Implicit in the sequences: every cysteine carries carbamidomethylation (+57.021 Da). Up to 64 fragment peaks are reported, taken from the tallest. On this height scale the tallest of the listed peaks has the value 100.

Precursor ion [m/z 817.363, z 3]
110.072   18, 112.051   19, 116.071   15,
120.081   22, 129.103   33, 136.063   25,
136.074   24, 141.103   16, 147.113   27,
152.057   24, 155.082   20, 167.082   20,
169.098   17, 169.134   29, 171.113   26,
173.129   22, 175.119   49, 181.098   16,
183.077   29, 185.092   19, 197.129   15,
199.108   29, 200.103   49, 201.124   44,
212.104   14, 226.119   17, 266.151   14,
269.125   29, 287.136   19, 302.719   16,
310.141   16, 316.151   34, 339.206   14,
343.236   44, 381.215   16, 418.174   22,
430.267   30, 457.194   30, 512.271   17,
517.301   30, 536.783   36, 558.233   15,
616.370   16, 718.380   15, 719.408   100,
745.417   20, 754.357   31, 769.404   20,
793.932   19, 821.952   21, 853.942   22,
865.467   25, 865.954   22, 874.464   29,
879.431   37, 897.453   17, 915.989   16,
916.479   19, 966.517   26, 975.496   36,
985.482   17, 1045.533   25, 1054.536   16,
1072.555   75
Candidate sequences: no confident match
Precursor neutral mass: 2449.067 Da

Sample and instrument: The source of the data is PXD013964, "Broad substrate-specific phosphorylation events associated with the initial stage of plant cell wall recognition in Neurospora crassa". Taxon: Neurospora crassa. Recorded for this sample: strain: FGSC 2489; genotype: wild type; medium: Vogel's salts, pre-grown on 2% sucrose; treatment: cellobiose; dose: 0.5%; time: 2 minute; extract: IMAC phosphopeptide enrichment. Spectra from Q Exactive.